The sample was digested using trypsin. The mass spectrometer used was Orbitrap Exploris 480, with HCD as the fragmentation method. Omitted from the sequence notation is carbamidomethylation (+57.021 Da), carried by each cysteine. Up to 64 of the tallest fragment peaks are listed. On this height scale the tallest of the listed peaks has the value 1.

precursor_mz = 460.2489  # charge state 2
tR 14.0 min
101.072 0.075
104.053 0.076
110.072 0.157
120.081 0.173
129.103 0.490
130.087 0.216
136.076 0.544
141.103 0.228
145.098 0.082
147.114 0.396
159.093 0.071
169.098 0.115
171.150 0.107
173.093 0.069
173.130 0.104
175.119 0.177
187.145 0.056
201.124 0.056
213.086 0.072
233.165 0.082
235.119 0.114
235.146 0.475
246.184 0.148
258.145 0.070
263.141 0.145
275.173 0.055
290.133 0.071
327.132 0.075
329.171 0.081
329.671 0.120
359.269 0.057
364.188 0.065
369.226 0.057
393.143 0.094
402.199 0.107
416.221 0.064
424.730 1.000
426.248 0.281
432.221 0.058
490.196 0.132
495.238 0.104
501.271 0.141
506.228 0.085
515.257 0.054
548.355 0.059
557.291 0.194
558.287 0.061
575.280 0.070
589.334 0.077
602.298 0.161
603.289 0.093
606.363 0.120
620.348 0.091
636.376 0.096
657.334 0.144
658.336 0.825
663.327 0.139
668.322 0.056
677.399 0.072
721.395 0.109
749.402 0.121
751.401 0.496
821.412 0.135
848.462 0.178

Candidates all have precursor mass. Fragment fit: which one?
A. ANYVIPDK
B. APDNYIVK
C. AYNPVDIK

Best fit: B

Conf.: high
Marked peaks:
mz,ion
147.11,y1
246.18,y2
359.27,y3
636.38,y5
751.40,y6
848.46,y7
424.73,y7++
169.10,b2
129.10,y1-H2O
130.09,y1-NH3
416.22,y7-NH3++
141.10,a2
327.13,PDN internal
393.14,DNY internal
490.20,PDNY internal
506.23,DNYI internal
136.08,Imm-Y
Further peaks fit a co-eluting peptide: VYTMGPPR (2+, m/z 460.73): y1 175.12, b2 263.14, b3 364.19, y3 369.23, y4 426.25, y5 557.29, y6 658.34